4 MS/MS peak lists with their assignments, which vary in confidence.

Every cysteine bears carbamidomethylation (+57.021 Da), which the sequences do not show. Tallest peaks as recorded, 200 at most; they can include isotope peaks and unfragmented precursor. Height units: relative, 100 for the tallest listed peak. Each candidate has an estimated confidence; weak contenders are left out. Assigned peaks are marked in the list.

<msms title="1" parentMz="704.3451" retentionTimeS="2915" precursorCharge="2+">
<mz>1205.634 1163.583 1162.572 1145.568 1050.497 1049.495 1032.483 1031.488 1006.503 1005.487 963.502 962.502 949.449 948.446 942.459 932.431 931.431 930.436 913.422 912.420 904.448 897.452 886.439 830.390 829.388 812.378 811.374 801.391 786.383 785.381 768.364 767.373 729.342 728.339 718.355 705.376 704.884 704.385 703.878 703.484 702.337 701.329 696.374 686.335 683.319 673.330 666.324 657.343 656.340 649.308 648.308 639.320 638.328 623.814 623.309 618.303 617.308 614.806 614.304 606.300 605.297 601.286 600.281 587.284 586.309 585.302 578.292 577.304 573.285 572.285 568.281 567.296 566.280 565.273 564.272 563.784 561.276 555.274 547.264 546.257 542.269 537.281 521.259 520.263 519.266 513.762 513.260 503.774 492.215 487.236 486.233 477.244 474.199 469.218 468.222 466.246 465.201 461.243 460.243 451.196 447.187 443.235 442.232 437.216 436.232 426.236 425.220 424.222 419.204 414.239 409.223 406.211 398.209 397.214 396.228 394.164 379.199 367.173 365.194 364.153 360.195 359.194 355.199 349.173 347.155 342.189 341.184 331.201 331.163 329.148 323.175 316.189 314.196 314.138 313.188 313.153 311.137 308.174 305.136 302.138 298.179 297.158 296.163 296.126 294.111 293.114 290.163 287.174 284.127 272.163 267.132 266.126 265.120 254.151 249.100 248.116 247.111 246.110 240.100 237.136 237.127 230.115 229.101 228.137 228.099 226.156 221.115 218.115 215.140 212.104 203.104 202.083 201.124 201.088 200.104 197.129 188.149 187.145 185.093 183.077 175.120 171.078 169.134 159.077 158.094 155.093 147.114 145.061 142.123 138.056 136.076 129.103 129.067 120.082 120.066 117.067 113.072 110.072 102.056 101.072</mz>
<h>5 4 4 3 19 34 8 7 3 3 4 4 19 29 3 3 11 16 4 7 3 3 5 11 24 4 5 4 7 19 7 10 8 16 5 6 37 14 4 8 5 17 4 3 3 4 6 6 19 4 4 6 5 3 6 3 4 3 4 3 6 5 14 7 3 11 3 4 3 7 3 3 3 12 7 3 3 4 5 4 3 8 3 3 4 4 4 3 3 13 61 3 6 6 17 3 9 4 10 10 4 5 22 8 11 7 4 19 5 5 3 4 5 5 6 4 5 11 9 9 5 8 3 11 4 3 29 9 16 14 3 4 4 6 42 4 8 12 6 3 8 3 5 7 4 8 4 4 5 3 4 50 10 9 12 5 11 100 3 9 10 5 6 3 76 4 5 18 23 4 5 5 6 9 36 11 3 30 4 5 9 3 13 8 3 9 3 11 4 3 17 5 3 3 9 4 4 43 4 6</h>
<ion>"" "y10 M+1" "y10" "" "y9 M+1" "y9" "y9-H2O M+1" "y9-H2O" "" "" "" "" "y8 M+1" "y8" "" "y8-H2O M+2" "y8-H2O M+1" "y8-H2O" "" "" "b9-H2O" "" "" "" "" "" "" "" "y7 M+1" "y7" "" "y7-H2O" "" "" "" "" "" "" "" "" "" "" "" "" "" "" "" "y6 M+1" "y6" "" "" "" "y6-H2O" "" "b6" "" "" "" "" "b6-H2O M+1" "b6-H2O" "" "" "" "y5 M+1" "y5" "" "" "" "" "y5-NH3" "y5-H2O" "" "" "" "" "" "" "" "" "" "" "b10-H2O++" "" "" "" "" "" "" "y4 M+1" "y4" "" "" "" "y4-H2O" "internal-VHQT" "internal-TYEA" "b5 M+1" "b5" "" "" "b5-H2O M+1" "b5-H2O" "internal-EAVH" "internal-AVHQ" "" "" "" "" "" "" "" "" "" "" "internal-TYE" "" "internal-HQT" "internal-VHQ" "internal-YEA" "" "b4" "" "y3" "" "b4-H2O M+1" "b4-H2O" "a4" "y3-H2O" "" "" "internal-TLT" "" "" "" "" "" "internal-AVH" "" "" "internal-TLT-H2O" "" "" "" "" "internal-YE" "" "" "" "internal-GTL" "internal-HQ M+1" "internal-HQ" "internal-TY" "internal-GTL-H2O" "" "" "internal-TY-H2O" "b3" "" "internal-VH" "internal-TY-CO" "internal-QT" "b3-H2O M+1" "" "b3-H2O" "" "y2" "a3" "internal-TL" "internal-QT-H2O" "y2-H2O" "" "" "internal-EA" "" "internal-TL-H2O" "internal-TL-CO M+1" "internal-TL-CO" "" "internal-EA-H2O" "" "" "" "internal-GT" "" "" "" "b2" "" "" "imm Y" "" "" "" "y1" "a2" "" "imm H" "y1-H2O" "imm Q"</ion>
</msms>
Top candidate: SGTLTYEAVHQTT
Probability correct: 99%
Protein's organism: Homo sapiens

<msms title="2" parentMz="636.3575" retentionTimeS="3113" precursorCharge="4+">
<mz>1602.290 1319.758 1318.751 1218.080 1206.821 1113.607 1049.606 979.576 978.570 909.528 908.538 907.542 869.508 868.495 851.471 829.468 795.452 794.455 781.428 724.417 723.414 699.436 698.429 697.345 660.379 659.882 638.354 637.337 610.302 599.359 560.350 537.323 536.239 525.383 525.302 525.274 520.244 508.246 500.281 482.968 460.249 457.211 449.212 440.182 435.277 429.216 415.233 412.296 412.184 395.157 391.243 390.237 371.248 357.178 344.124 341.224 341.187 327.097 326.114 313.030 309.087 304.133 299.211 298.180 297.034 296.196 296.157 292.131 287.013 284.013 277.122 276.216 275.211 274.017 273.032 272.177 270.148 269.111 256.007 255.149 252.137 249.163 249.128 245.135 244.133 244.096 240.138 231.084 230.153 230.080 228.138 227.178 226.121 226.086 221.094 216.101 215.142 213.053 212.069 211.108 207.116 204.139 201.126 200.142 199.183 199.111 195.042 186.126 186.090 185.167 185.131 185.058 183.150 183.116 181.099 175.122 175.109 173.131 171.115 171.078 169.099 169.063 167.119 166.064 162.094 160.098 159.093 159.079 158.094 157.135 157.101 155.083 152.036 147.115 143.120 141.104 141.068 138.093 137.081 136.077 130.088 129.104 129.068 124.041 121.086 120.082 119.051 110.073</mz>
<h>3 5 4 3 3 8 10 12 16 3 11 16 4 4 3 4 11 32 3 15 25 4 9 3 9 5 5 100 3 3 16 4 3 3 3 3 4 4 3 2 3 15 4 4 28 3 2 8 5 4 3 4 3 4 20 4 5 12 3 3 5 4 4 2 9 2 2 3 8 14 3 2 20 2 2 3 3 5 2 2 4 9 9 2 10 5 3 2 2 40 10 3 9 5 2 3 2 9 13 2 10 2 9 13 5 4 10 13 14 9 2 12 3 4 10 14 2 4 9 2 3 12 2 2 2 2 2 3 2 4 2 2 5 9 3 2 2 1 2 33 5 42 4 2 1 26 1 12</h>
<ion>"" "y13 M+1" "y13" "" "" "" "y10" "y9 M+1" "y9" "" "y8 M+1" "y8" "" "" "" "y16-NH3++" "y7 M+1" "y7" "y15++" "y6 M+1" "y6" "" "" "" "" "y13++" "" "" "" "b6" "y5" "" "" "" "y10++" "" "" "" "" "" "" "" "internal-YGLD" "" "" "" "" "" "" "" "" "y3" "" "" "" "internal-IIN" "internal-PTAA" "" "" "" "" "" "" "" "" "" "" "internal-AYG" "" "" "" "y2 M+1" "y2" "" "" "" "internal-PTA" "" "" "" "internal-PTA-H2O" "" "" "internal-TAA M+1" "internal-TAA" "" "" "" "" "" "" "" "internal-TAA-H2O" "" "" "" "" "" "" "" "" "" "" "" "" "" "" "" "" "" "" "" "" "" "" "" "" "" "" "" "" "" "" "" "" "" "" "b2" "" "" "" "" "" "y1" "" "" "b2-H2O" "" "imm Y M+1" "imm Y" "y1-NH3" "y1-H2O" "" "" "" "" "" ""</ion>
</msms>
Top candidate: TGLN[Deamidated]VLRIINEPTAAAIAYGLDKK
Probability correct: 70%
Other contenders: TGLNVLRIINEPTAAAIAYGLDKK at M+1, 15%
Protein's organism: Homo sapiens

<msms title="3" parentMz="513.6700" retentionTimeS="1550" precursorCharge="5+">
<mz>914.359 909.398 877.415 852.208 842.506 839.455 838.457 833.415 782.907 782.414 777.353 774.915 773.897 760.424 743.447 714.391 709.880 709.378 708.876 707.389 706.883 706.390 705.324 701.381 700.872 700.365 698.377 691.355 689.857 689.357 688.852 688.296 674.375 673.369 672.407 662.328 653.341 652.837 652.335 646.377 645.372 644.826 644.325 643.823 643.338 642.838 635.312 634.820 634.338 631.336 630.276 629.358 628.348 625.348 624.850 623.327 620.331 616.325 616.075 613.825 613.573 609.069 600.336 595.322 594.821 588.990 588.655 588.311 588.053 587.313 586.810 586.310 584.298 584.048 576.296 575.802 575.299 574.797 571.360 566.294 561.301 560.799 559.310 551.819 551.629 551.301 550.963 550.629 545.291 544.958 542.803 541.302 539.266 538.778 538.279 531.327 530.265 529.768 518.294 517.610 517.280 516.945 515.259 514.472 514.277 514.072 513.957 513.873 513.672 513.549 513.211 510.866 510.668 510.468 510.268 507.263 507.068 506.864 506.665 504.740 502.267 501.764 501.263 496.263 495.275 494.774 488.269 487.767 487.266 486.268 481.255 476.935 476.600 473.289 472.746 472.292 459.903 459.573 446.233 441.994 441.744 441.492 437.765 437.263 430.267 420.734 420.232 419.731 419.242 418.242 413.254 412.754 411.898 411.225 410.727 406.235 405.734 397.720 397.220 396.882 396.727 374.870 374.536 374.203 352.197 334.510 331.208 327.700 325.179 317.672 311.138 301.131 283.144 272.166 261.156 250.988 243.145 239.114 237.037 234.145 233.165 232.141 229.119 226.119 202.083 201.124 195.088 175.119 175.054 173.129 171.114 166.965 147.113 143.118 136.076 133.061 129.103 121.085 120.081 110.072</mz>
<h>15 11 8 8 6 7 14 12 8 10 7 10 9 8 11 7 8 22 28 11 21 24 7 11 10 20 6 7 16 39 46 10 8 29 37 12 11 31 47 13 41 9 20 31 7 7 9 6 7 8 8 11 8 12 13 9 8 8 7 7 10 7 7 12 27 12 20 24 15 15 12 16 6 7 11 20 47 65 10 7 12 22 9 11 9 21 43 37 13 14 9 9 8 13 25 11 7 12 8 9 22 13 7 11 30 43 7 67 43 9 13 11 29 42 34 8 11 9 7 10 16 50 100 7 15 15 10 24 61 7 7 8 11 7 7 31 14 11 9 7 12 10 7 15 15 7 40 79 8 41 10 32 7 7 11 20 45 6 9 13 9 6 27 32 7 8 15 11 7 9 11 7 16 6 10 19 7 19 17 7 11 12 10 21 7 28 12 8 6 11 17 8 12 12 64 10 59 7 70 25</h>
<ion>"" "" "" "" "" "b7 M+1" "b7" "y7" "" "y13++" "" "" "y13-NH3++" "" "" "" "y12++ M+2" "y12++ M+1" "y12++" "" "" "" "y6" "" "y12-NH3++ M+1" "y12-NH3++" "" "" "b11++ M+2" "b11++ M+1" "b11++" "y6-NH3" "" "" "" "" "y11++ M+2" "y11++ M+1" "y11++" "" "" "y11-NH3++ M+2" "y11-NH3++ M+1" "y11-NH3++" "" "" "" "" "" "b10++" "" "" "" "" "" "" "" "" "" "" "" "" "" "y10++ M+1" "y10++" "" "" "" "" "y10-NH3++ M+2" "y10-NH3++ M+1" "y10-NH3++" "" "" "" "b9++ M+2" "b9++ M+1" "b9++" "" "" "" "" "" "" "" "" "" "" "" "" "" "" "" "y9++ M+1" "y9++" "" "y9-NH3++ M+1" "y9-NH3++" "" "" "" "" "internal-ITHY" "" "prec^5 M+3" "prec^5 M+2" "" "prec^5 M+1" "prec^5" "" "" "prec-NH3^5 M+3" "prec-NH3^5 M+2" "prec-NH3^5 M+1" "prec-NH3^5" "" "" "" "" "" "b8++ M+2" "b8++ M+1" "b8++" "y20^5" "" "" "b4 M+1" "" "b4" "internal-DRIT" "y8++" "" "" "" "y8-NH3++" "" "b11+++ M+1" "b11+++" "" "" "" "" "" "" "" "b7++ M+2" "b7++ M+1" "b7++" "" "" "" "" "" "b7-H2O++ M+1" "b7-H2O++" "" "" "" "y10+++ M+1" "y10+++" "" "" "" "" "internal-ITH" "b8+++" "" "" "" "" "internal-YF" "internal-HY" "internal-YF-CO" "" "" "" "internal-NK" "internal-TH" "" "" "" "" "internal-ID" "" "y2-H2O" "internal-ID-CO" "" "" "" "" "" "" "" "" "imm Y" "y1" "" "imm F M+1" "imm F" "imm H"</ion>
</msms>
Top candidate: SKDRITHYFIDLNKKENKNSN
Probability correct: 99%
Protein's organism: Homo sapiens

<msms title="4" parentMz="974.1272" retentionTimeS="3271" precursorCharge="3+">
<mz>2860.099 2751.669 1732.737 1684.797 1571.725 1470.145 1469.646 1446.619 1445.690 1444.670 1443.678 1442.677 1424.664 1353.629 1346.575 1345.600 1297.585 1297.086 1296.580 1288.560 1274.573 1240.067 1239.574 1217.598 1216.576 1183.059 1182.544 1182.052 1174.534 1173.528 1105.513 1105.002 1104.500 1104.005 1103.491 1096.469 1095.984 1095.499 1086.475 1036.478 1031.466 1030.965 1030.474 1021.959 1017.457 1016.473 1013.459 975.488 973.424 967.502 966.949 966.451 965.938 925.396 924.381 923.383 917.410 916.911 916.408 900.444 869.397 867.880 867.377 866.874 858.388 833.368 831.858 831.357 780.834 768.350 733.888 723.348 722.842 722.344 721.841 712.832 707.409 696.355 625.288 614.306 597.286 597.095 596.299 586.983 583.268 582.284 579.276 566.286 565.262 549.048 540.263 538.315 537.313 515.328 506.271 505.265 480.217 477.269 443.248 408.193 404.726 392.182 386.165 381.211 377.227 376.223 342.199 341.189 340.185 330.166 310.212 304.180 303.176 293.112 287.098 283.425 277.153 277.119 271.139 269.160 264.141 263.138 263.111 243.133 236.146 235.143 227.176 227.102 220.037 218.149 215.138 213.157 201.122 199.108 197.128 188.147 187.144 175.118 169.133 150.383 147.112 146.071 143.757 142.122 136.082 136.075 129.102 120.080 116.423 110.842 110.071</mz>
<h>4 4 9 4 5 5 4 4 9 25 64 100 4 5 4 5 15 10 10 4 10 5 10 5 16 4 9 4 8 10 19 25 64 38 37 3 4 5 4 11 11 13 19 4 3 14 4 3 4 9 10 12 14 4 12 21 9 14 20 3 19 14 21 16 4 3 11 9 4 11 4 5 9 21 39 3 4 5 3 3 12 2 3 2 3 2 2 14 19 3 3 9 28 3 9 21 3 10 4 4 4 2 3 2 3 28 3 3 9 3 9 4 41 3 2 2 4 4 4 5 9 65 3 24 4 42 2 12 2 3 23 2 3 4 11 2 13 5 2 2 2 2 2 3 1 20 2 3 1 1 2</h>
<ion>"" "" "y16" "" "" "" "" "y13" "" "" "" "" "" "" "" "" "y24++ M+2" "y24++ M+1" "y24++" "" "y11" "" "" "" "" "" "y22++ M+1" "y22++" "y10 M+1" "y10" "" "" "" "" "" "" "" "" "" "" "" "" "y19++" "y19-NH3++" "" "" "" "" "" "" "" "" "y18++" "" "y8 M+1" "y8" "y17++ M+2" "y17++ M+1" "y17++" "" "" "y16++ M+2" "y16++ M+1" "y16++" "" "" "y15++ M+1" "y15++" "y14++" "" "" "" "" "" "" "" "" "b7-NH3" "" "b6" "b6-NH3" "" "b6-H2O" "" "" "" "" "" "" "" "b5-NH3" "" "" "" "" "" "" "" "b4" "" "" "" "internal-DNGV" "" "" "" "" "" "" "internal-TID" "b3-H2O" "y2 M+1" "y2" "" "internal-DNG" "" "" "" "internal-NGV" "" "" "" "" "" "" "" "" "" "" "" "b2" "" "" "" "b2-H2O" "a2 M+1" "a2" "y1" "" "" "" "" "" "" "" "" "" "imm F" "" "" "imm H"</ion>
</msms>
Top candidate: LTIDNGVFEVVATNGDTHLGGEDFDQR at M+1
Probability correct: 90%
Protein's organism: Homo sapiens

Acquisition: Organism: Homo sapiens. Ion dissociation was performed by HCD.